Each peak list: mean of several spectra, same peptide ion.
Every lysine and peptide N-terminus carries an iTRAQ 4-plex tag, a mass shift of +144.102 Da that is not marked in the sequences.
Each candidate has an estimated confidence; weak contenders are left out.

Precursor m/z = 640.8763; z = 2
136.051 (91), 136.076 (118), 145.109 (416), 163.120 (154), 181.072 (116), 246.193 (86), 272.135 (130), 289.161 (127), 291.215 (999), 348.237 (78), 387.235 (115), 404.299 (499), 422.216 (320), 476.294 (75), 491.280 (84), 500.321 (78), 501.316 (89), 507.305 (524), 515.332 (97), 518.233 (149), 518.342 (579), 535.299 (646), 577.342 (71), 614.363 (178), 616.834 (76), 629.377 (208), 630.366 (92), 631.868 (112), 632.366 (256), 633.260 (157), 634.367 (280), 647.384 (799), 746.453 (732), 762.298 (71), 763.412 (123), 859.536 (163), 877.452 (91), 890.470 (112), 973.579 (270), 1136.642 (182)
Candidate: YNIVENLK (confidence 0.99)
Formula: C53[13C]6H97N13[15N]2O16 | Monoisotopic mass: 1279.7380 Da | Matched intensity: 76%
Assignments:
136.08,imm Y
145.11,tag ion
291.22,y1
404.30,y2
422.22,b2
501.32,y3-NH3
507.31,a3
518.34,y3
535.30,b3
629.38,y4-H2O
631.87,parent-H2O²⁺
632.37,parent-NH3²⁺
634.37,b4
647.38,y4
746.45,y5
763.41,b5
859.54,y6
877.45,b6
973.58,y7

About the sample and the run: Taxon: Plasmodium falciparum. The spectra were recorded with HCD fragmentation.